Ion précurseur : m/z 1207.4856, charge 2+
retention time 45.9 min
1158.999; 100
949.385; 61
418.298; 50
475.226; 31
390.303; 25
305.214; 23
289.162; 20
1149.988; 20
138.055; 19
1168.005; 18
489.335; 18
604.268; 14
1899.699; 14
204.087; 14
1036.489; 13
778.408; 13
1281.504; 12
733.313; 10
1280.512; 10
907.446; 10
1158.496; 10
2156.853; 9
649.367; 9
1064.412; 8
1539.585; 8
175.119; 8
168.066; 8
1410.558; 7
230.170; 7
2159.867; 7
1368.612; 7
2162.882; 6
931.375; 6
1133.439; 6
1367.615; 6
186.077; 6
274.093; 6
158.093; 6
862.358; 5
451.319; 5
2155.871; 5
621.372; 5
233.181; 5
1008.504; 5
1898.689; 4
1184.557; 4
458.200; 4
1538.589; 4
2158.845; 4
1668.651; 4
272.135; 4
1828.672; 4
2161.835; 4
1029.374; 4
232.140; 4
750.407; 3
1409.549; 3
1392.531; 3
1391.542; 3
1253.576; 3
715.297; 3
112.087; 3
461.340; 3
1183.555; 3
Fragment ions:
- 112.087: Imm-R-NH3
- 158.093: y1-NH3+
- 175.119: y1+
- 232.140: y2+
- 272.135: y3-NH3+
- 289.162: y3+
- 305.214: whole tag
- 390.303: a1+
- 418.298: b1+
- 458.200: y5-NH3+
- 461.340: a2+
- 475.226: y5+
- 489.335: b2+
- 604.268: y6+
- 621.372: a3+
- 649.367: b3+
- 715.297: y7-H2O+
- 733.313: y7+
- 778.408: b4+
- 862.358: y8+
- 907.446: b5+
- 931.375: y9-H2O+
- 949.385: y9+
- 1008.504: a6+
- 1036.489: b6+
- 1064.412: y10+
- 1133.439: y11-H3PO4+
- 1158.496: p-H3PO4++
- 1183.555: b7+
- 1280.512: y12-H3PO4+
- 1367.615: b9-H3PO4+
- 1368.612: b9-H3PO4+ 13C
- 1409.549: y13-H3PO4+
- 1538.589: y14-H3PO4+
- 1898.689: y17-H3PO4+
Peptide: (tmtpro)-IAC(cam)EEEFS(ph)DSEEEGEGGR 0.99
Elemental formula: C88[13C]7H146N23[15N]2O44PS; Calculated mass: 2412.9589 Da; Bonds covered: 16 of 17; Species: Homo sapiens; Residues whose order the peaks leave open: G14-E15

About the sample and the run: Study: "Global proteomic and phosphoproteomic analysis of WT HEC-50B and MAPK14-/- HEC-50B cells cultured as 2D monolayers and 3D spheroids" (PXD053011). The origin of the sample is Homo sapiens. The digesting enzyme was trypsin. Fragmentation was carried out by HCD, with Orbitrap Exploris 480 as the instrument.